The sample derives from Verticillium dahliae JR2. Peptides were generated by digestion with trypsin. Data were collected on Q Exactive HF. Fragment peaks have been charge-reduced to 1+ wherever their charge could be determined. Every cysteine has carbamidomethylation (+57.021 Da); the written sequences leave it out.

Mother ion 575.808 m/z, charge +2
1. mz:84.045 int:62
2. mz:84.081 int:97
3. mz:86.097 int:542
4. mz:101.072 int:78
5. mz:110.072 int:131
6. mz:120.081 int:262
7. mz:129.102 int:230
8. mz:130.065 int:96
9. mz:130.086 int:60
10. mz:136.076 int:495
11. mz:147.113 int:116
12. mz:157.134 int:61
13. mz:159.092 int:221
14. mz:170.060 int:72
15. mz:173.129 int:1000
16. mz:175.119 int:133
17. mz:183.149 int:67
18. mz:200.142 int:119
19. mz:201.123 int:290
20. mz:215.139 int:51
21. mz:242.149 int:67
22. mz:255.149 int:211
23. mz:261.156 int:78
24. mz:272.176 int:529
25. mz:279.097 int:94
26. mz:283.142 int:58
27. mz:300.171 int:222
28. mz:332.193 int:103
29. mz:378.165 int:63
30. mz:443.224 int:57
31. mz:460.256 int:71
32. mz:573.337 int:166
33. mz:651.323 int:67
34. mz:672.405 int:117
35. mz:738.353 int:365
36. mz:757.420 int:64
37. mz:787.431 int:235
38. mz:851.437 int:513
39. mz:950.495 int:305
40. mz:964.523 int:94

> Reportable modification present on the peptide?
No modifications to list.

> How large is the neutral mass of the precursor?
1149.601 Da, from (m/z − 1.00728) × 2.

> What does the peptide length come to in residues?
The peptide has 10 residues.

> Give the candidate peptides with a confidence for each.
{"SLYDVLQANK": "confident"}

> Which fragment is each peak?
84.045	imm(Q-NH3)
84.081	imm(K-NH3)
86.097	imm(L/I)
101.072	imm(Q)
129.102	y1-H2O
130.086	y1-NH3
136.076	imm(Y)
147.113	y1
173.129	a2
201.123	b2
242.149	internal LQ
261.156	y2
279.097	internal YD
332.193	y3
378.165	internal YDV
443.224	y4-NH3
460.256	y4
573.337	y5
672.405	y6
787.431	y7
950.495	y8

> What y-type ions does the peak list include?
y1, y2, y3, y4, y5, y6, y7 and y8.